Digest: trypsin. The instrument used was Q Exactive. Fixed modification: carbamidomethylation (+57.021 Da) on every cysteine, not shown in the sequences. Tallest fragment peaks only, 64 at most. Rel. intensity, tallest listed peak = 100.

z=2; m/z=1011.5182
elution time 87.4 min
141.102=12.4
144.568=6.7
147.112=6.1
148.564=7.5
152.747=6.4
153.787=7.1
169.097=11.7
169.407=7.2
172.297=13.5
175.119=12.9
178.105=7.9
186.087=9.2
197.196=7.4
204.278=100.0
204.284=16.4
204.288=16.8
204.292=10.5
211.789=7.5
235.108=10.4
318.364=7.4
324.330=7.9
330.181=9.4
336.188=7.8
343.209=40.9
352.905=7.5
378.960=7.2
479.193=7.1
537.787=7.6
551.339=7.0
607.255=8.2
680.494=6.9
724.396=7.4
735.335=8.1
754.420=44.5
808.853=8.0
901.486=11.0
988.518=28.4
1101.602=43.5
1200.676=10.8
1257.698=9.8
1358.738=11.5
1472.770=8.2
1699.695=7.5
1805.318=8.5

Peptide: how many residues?
19 residues long.

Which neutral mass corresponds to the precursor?
That works out to 2021.022 Da: (m/z − 1.00728) × 2.

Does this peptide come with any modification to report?
No, there is none to report.

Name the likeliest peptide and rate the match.
1. FSLDSNTGVLSFPNSLPAR: 99%

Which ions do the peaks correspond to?
175.12 y1, 235.11 b2, 330.18 b3-H2O, 343.21 y3, 754.42 y7, 901.49 y8, 988.52 y9, 1101.60 y10, 1200.68 y11, 1257.70 y12, 1358.74 y13, 1472.77 y14

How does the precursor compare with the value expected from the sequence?
theoretical_mz=1011.5182; error=0.0 ppm.